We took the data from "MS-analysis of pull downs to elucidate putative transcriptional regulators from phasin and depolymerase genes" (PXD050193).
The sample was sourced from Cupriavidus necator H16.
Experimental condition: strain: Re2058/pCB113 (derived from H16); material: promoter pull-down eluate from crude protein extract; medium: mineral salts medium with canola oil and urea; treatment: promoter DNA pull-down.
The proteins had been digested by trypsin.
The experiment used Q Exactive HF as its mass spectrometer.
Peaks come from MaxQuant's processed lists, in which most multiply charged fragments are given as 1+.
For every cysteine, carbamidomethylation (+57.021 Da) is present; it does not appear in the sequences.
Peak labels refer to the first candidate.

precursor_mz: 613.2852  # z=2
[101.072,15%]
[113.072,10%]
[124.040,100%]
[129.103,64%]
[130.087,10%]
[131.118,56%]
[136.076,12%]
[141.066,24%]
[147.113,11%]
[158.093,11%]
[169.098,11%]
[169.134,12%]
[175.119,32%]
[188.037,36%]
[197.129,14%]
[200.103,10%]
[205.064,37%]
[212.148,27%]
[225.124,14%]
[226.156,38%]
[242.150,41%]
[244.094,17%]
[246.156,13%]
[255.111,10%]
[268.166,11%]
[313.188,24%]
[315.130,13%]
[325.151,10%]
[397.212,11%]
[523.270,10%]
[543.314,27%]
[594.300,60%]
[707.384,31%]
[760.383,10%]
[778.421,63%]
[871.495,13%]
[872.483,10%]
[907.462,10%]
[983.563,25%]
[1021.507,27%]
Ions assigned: y1 +R = 175.12, y2 +A = 246.16, y5 +ANY = 594.30, y6 +I = 707.38, y7 +A = 778.42, y8 +E = 907.46, y9 +N = 1021.51, b2 +GM[Oxidation] = 205.06, y1-NH3 = 158.09, b2-CH4SO = 141.07, b3-CH4SO = 255.11, int(NEA) = 315.13, imm(Y) = 136.08
Candidate: GM[Oxidation]NEAIANYAR (0.99)
Formula: C50H80N16O18S
Calculated mass: 1224.5557 Da
Error: +0.1 ppm
Backbone bonds with an ion: 7 of 10
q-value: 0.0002
Order taken from the database: G1-M2, A7-Y9